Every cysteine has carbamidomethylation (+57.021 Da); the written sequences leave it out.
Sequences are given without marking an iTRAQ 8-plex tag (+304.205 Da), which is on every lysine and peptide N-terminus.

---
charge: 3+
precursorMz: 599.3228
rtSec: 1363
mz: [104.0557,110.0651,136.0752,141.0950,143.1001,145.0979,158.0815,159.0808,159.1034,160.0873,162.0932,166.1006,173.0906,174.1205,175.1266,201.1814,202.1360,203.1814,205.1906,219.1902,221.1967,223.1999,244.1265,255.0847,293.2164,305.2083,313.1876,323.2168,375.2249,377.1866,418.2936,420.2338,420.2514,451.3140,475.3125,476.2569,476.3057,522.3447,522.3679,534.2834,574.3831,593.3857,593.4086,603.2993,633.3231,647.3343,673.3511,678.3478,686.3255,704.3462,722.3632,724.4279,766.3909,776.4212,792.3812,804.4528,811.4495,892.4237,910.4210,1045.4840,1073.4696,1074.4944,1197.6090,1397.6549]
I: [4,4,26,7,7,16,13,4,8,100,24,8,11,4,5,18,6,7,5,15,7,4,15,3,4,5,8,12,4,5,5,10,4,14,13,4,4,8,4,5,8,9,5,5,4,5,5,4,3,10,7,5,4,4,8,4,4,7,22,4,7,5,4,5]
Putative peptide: LGVM(+15.99)TYSDTGK
Conf.: 90%
Modifications: oxidation on M4
Elemental formula: C64[13C]14H130N18[15N]2O25S
Calculated monoisotopic mass: 1794.9647 Da
Mass error: -10.1 ppm
Backbone bonds with an ion: 5 of 10
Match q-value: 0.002
Protein: ATP-dependent zinc metalloprotease YME1L1 (Yme1l1, O88967)
Neutral mass: 1794.947 Da
Peaks accounted for:
imm(Y)	136.0752
y1+	451.3140
b2+	475.3125
b3+	574.3831
whole tag	305.2083
b1+	418.2936
y5+	811.4495
imm(M)	104.0557
b5-H2O+	804.4528

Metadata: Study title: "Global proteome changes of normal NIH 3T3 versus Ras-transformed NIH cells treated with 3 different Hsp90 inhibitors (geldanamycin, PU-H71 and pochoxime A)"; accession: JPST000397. Derived from Mus musculus. The sample: material: cultured fibroblast cells; time: 24 h treatment; medium: DMEM with 10% fetal bovine serum; mixed in run: normal NIH-3T3 and Ras-transformed NIH-3T3 cells treated with vehicle (DMSO), geldanamycin, PU-H71 or pochoxime A. Cleavage enzyme: trypsin. Source instrument: TripleTOF 5600.